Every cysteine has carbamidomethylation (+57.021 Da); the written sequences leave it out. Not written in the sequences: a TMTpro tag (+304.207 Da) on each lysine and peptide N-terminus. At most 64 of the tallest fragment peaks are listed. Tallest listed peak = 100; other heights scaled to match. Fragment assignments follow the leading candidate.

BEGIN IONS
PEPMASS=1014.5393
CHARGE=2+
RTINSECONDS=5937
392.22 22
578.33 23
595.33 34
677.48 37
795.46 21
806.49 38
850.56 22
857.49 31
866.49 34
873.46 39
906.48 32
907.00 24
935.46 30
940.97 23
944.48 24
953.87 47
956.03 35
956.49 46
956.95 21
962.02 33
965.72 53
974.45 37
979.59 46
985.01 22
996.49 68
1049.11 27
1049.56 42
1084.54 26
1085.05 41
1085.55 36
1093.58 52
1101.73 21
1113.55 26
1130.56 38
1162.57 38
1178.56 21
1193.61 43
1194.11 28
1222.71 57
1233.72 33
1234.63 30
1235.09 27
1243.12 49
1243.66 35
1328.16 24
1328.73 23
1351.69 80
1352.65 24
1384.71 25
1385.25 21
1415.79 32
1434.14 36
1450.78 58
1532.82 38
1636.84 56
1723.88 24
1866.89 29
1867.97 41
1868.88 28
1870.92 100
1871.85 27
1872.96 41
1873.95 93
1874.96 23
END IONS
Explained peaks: 595.33 -> y5 | 795.46 -> y7 | 866.49 -> y8 | 979.59 -> y9 | 1093.58 -> y10 | 1222.71 -> y11 | 1351.69 -> y12 | 1450.78 -> y13 | 1636.84 -> y14 | 392.22 -> b1 | 578.33 -> b2 | 677.48 -> b3 | 806.49 -> b4 | 935.46 -> b5 | 1049.56 -> b6 | 1162.57 -> b7 | 1233.72 -> b8 | 1532.82 -> b11 | 1415.79 -> b10-H2O | 1234.63 -> b8 M+1 | 1352.65 -> y12 M+1
Peptide matches:
  SWVEENLATVVFSSR: 99%
Formula: C85[13C]7H143N21[15N]2O28
Mass error: -0.4 ppm
Share of listed intensity explained: 35%
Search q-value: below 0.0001
Source protein: PNPLA domain-containing protein (KY5_6746c, A0A291QJW7)
Location: 144-158
Measured neutral mass: 2027.064 Da

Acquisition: Species of origin: Streptomyces formicae. Sample details: material: whole-cell biomass; medium: SFM agar; time: 5 days growth. Proteins were cut into peptides with trypsin. The peptide ions were fragmented by CID; the mass spectrometer was Orbitrap Eclipse. MS2 resolution: low (0.5 m/z tolerance).